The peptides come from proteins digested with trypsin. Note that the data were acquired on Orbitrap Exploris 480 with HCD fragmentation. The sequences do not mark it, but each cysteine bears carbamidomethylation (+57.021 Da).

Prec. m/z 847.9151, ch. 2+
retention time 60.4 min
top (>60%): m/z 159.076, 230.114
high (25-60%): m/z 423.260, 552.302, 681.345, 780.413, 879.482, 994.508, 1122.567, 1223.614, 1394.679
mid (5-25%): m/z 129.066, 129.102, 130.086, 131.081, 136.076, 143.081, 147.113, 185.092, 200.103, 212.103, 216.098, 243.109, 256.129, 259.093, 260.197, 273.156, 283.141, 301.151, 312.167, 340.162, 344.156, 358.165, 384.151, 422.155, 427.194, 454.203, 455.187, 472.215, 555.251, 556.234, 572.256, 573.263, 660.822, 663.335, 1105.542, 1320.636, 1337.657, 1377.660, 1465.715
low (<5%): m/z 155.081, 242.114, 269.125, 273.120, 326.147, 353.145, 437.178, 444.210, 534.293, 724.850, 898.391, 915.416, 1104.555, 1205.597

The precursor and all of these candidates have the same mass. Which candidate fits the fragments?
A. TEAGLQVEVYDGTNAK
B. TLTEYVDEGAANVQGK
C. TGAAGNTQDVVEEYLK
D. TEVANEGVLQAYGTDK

TGAAGNTQDVVEEYLK, labeled C.

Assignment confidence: high
Annotation:
- 129.07: GA internal
- 129.10: y1-H2O
- 130.09: y1-NH3
- 131.08: a2
- 136.08: imm Y
- 143.08: AA internal
- 147.11: y1
- 159.08: b2
- 200.10: GAA internal
- 212.10: b3-H2O
- 216.10: NT internal
- 230.11: b3
- 243.11: AGN internal
- 259.09: EE internal
- 260.20: y2
- 273.12: GNT internal
- 273.16: a4
- 283.14: b4-H2O
- 301.15: b4
- 326.15: NTQ-H2O internal
- 340.16: b5-H2O
- 344.16: NTQ internal
- 422.16: EEY internal
- 423.26: y3
- 444.21: TQDV internal
- 454.20: b6-H2O
- 455.19: b6-NH3
- 472.22: b6
- 534.29: y4-H2O
- 552.30: y4
- 555.25: b7-H2O
- 556.23: b7-NH3
- 573.26: b7
- 660.82: y11-NH3^2
- 663.34: y5-H2O
- 681.35: y5
- 724.85: y13-NH3^2
- 780.41: y6
- 879.48: y7
- 898.39: b10-NH3
- 915.42: b10
- 994.51: y8
- 1104.56: y9-H2O
- 1105.54: y9-NH3
- 1122.57: y9
- 1205.60: y10-H2O
- 1223.61: y10
- 1320.64: y11-NH3
- 1337.66: y11
- 1377.66: y12-NH3
- 1394.68: y12
- 1465.72: y13